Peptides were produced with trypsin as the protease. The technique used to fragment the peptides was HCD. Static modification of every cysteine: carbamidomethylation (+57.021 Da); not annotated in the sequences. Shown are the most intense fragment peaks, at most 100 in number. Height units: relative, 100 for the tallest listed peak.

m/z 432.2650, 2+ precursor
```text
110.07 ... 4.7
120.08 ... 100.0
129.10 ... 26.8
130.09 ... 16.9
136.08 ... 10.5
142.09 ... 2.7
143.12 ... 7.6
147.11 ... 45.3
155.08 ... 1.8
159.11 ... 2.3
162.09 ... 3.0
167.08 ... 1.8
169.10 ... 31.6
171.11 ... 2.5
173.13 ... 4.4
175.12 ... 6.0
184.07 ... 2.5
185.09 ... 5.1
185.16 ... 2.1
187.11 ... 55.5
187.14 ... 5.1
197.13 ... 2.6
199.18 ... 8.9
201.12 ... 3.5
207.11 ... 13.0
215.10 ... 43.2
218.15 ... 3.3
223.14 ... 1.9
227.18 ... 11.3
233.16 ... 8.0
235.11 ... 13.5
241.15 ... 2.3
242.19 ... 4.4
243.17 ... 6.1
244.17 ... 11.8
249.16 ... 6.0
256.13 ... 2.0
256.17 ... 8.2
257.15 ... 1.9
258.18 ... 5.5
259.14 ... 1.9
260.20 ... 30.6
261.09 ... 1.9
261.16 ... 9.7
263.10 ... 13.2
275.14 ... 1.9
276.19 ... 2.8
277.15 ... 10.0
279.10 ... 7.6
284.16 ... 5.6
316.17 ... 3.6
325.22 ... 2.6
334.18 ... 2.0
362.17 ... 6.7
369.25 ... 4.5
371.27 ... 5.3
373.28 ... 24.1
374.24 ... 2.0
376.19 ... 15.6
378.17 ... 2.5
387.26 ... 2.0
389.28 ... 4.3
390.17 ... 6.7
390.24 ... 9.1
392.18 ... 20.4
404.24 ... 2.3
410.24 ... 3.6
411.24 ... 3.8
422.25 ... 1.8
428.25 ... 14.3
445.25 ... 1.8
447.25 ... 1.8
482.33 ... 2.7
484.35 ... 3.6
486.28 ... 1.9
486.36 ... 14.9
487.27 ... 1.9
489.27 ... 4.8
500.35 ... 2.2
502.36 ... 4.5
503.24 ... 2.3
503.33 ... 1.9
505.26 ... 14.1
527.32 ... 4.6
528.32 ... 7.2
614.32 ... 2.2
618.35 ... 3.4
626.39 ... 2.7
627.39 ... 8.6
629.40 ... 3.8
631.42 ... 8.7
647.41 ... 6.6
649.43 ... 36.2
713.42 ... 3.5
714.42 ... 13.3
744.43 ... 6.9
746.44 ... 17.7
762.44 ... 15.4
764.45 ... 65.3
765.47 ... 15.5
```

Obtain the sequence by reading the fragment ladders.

The precursor, m/z 432.2650 with charge state 2+, has neutral mass 862.515 Da.

y ladder as read from the C-terminus, with water plus a proton (19.018) as the base:
y1 147.11: +128.09 = K
y2 260.20: +113.09 = L/I
y3 373.28: +113.08 = L/I
y4 486.36: +113.08 = L/I
y5 649.43: +163.07 = Y
y6 764.45: +115.02 = D
Beyond the last y ion, up to the whole peptide (MH+): 99.07 = V

b ions in order from the N-terminus, measured from a proton (1.007):
b2 215.10: +214.09 = a gap, perhaps D + V
b3 378.17: +163.07 = Y

The peptide in the match is VDYIIIK, at 862.516 Da by calculation. These steps cannot tell L from I.

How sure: confident
Fragment assignments: 129.10 -> y1-H2O, 130.09 -> y1-NH3, 136.08 -> Imm-Y, 147.11 -> y1, 187.11 -> a2, 215.10 -> b2, 242.19 -> y2-H2O, 243.17 -> y2-NH3, 260.20 -> y2, 325.22 -> y5 2+, 373.28 -> y3, 378.17 -> b3, 390.24 -> internal YII, 392.18 -> internal DYI, 486.36 -> y4, 505.26 -> internal DYII, 649.43 -> y5, 746.44 -> y6-H2O, 764.45 -> y6